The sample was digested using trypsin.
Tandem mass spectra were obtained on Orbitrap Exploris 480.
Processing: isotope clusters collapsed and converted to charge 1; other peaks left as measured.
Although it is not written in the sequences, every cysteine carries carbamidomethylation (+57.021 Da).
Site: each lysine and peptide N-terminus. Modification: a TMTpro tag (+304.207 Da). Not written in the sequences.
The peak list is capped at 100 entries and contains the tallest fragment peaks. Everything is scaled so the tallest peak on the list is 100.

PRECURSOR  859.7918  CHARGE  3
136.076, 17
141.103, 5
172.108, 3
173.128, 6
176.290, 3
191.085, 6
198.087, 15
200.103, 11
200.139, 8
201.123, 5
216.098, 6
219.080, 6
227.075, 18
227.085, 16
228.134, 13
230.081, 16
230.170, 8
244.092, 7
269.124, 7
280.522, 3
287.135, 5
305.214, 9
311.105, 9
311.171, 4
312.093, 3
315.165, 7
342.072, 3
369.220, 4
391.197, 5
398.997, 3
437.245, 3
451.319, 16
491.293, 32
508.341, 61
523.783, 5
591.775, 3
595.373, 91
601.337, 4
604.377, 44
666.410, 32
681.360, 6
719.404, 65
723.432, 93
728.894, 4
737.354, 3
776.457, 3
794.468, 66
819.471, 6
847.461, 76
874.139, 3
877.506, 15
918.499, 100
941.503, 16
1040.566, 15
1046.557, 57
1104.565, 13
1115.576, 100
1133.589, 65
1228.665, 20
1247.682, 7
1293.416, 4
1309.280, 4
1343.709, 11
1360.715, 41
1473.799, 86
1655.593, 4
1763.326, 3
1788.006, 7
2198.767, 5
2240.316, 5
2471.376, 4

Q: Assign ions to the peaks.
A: 451.319 is y1, 508.341 is y2, 595.373 is y3, 666.410 is y4, 723.432 is y5, 794.468 is y6, 941.503 is y7, 1104.565 is y8, 491.293 is b1, 604.377 is b2, 719.404 is b3, 847.461 is b4, 918.499 is b5, 1046.557 is b6, 1133.589 is b7, 1360.715 is b9, 1473.799 is b10, 776.457 is y6-H2O, 877.506 is y7-CH4SO, 1040.566 is y8-CH4SO, 1115.576 is b7-H2O, 1228.665 is b8-H2O, 819.471 is a4, 172.108 is internal QA-CO, 173.128 is internal SL-CO, 191.085 is internal M[+15.9949]A-CO, 198.087 is internal QS-H2O, 200.103 is internal QA, 200.139 is internal LN-CO, 201.123 is internal SL, 216.098 is internal QS, 219.080 is internal M[+15.9949]A, 228.134 is internal LN, 244.092 is internal DQ, 269.124 is internal AQS-H2O, 287.135 is internal AQS, 311.105 is internal YM[+15.9949], 315.165 is internal SLN, 391.197 is internal NIY, 136.076 is Y immonium, 305.214 is intact tag

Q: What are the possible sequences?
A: WIDQAQSLNIYM[+15.9949]AGASGK
Confidence: 99%

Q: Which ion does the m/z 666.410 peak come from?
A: The ion observed at m/z 666.410 is y4. It represents the last 4 residues (ASGK), charge 1+.

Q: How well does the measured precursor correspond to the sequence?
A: Taking 859.7924 as the calculated m/z, the error equals -0.7 ppm.